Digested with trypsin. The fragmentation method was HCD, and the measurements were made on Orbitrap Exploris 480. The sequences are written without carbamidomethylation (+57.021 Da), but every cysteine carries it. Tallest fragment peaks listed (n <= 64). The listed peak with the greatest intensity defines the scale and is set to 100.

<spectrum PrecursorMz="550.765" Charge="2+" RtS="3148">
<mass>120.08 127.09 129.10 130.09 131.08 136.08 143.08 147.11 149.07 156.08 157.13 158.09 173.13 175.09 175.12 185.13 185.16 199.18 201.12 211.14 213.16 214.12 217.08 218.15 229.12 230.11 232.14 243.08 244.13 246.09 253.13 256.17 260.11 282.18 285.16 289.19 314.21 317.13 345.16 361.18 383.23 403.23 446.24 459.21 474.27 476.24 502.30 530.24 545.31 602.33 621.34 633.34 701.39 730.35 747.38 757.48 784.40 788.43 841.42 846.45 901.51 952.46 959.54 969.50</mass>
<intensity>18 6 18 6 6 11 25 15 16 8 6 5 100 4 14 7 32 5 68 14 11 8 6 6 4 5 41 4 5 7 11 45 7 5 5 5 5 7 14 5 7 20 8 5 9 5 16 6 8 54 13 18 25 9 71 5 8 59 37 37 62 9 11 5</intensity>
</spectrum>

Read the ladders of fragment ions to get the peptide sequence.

The precursor at m/z 550.765, charge 2+, has a neutral mass of 1099.515 Da.

y series, read from the C-terminus, starting from water plus a proton (19.018):
y1 175.12: +156.10 = R
y2 232.14: +57.02 = G
y3 361.18: +129.04 = E
y4 474.27: +113.09 = L/I
y5 621.34: +147.07 = F
y6 784.40: +163.06 = Y
y7 841.42: +57.02 = G
y8 969.50: +128.08 = Q
Spacing between the final y ion and MH+: 131.02 = M

Starting from a proton (1.007), the b series reads from the N-terminus:
b2 260.11: +259.10 = possibly C(+57.02) + V, or M + Q (order not shown)
b3 317.13: +57.02 = G

Result: MQGYFIEGR, 1099.512 Da (calculated). The ladders do not distinguish L from I.

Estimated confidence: secure, 99%
Interpreted peaks: 120.08 Imm-F, 136.08 Imm-Y, 158.09 y1-NH3, 175.12 y1, 232.14 y2, 243.08 b2-NH3, 260.11 b2, 317.13 b3, 361.18 y3, 474.27 y4, 476.24 y8-H2O 2+, 621.34 y5, 784.40 y6, 841.42 y7, 952.46 y8-NH3, 969.50 y8